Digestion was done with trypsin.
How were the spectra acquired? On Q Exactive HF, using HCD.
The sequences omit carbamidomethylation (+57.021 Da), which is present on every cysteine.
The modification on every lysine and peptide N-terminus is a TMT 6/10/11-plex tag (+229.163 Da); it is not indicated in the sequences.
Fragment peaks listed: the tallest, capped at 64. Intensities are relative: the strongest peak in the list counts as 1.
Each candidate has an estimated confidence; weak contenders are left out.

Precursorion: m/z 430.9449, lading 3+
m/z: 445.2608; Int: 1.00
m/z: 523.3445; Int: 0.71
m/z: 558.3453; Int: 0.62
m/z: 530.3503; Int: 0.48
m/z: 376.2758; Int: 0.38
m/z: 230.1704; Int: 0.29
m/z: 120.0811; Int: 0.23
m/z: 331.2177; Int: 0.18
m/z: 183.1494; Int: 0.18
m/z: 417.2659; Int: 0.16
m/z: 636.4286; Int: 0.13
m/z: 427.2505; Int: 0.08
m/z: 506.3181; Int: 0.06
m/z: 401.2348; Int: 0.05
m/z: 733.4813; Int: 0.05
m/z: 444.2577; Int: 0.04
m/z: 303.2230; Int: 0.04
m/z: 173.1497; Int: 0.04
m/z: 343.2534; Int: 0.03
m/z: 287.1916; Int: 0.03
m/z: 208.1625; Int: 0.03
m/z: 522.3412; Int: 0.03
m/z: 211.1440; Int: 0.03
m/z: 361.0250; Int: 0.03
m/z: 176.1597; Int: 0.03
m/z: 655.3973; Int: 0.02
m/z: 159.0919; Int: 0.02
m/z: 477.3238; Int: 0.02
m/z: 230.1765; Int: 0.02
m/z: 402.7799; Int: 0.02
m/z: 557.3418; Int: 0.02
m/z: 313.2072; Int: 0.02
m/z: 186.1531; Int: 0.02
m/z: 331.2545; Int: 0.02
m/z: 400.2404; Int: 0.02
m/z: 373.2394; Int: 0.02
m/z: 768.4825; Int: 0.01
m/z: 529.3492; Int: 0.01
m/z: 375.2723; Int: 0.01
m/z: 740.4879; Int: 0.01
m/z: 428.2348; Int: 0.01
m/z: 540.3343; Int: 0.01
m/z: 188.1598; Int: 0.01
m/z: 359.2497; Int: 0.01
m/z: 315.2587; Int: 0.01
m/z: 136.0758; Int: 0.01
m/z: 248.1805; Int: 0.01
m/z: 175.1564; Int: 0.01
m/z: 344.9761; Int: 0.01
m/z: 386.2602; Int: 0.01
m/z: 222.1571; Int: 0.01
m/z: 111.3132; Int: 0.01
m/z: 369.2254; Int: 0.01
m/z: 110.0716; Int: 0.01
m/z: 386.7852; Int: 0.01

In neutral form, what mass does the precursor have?
1289.813 Da = 3 × (m/z − 1.00728).

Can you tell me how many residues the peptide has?
Length: 7 residues.

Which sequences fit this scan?
* TNLPIFK 0.99

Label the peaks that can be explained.
b2 (445.26); y2 (523.34); b3 (558.35); a3 (530.35); y1 (376.28); cleaved tag (230.17); immonium F (120.08); b1 (331.22); int LP-CO (183.15); a2 (417.27); y3 (636.43); b2-H2O (427.25); y2-NH3 (506.32); y4 (733.48); a1 (303.22); int LP (211.14); b4 (655.40); b5 (768.48); a5 (740.49); b2-NH3 (428.23); b3-H2O (540.33); y1-NH3 (359.25)

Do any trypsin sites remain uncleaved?
No missed sites.

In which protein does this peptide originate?
Sorting nexin-3 (SNX3, O60493), residues 55 to 61; it is shared, with other genes numbering 1.